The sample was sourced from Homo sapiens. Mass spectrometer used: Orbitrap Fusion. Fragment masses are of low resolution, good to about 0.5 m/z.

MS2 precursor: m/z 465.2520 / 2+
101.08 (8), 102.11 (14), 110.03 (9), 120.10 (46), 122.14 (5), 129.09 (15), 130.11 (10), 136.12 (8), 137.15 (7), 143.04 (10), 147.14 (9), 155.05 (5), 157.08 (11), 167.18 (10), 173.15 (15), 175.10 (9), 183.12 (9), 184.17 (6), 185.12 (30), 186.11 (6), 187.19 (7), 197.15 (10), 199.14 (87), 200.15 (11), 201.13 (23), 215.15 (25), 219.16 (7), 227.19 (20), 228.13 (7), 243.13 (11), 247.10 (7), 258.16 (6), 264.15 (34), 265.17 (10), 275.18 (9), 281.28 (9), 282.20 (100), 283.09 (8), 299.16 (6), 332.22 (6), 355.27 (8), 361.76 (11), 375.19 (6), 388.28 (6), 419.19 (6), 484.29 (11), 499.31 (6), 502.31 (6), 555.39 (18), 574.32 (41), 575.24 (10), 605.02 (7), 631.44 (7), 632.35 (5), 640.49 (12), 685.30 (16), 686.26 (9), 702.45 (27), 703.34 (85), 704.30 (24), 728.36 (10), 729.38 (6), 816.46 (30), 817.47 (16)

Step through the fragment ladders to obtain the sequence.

The precursor at m/z 465.2520 with charge 2+ has a neutral mass of 928.489 Da.

Reading the y ions from the C-terminus, with water plus a proton (19.018) as the start:
y 185.12: +166.10 = a gap, not read here
y 282.20: +97.08 = P
y 574.32: +292.12 = a gap that could be E + Y
y 703.34: +129.02 = E
y 816.46: +113.12 = L/I
From the final y ion to the whole peptide (MH+): 113.04 = L/I

Together the steps give LLE<gap 292.12>P<gap 166.10>, with each open stretch written as its mass. L is written for L/I.

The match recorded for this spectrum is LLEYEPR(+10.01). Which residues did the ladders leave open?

The gap of 292.12 is YE, calculated 292.106.
The gap of 166.10 is R(+10.01), calculated 166.109.
The peptide's calculated mass is 928.489 Da.

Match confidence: confident, 99%
What each peak is: 185.12 (y1+), 282.20 (y2+), 574.32 (y4+), 703.34 (y5+), 816.46 (y6+), 227.19 (b2+), 167.18 (y1-H2O+), 264.15 (y2-H2O+), 685.30 (y5-H2O+), 502.31 (b4-NH3+), 199.14 (a2+), 136.12 (immonium Y), 575.24 (y4+ 13C), 686.26 (y5-H2O+ 13C), 704.30 (y5+ 13C), 817.47 (y6+ 13C)